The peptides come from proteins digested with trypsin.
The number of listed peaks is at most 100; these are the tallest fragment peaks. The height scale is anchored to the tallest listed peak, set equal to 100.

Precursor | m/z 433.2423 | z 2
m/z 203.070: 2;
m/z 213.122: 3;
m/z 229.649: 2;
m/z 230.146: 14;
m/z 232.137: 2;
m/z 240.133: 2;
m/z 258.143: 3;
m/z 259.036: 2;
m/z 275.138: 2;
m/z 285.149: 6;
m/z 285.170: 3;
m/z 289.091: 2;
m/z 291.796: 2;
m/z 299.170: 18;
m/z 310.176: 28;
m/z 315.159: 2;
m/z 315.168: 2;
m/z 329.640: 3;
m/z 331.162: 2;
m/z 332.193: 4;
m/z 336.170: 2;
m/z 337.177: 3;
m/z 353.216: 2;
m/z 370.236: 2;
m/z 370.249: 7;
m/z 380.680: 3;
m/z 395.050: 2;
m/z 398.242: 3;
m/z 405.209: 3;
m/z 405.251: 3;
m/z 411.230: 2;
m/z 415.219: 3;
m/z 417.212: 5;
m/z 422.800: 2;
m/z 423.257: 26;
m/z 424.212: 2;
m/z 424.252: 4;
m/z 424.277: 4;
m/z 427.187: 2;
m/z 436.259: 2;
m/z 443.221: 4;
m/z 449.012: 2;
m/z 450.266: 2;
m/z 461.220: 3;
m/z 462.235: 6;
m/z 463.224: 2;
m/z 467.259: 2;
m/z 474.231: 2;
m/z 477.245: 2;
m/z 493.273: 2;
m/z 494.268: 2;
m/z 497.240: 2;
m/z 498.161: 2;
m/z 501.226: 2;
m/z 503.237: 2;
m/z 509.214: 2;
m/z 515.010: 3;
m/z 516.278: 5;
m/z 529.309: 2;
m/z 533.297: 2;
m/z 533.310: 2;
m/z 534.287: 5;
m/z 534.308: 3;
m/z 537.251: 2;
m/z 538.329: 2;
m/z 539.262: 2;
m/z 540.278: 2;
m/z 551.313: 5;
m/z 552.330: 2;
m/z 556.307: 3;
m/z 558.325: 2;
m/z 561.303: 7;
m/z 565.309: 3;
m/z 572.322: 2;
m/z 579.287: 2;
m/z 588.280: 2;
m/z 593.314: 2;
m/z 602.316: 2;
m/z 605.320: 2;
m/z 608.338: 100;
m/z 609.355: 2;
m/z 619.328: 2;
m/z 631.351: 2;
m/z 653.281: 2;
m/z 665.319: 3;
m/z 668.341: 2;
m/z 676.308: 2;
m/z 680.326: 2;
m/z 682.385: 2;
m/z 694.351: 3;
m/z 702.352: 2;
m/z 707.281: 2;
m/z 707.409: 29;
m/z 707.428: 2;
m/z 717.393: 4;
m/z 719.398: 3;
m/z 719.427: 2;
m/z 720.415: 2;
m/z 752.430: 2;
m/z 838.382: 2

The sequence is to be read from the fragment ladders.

Precursor neutral mass is 864.470 Da (m/z 433.2423, charge state 2+).

Stepping through the y ions from the C-terminus, beginning from water plus a proton (19.018):
y2 310.176: +291.158 = possibly K + Y
y3 423.257: +113.081 = L/I
y4 551.313: +128.056 = Q
y5 608.338: +57.025 = G
y6 707.409: +99.071 = V
Interval from the last y ion to the full peptide (MH+): 158.07 = T with the terminal +57.02

From the N-terminus, the b series, with one proton (1.007) as its origin:
b2 258.143: +257.136 = possibly A + W, or E + K, or R + T
b3 315.168: +57.025 = G
b4 443.221: +128.053 = Q
b5 556.307: +113.086 = L/I
Between the last b ion and the whole peptide (MH+ - H2O): 291.16 = possibly K + Y

Combined: [Carbamidomethyl]-TVGQL<291.158>. These steps give only the mass of each gap. Each L may be isoleucine.

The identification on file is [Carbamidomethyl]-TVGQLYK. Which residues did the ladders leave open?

The gap of 291.158 is YK, calculated 291.158.
The peptide's calculated mass is 864.471 Da.

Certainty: 90%
Marked peaks:
ion	m/z
a2	230.15
b2-H2O	240.13
b2	258.14
GQL internal	299.17
y2	310.18
b3	315.17
QLY internal	405.21
y3-H2O	405.25
y3	423.26
b4	443.22
GQLY internal	462.24
y4-H2O	533.31
y4-NH3	534.29
y4	551.31
b5	556.31
y5	608.34
b6-NH3	702.35
y6	707.41